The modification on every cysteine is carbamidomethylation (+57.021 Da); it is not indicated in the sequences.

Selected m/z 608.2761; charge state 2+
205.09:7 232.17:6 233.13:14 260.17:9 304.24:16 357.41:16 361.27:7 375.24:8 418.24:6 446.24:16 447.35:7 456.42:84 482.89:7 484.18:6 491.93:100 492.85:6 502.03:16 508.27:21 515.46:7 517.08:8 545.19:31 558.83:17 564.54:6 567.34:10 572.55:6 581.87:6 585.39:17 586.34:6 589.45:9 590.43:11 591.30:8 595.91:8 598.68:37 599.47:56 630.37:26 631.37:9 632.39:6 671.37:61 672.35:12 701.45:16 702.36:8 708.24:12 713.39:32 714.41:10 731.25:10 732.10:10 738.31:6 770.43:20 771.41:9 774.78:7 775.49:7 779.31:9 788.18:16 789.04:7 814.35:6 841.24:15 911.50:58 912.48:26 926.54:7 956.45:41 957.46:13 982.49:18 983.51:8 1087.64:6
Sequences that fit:
1. VCDAVYFEGR (confidence 99%)
Mods: only the fixed ones | Matched intensity: 31% | Bond coverage: 7 of 9 | Neutral mass: 1214.538 Da | Stretches of unproven order: E8-R10
Annotation: b2 260.17 | y3 361.27 | b3 375.24 | a4 418.24 | b4 446.24 | y4 508.27 | b5 545.19 | y9^2 558.83 | prec-H2O^2 599.47 | y5 671.37 | y5 isotope 672.35 | b6 708.24 | y6 770.43 | y6 isotope 771.41 | y8 956.45 | y8 isotope 957.46

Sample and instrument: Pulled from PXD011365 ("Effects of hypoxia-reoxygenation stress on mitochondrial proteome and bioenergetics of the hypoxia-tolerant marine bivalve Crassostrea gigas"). The sample was taken from Magallana gigas. Sample conditions: material: gill mitochondria; extract: phosphoprotein-enriched mitochondrial proteins. The enzyme used for digestion was trypsin. Fragments were measured at unit resolution, so match them within 0.5 m/z.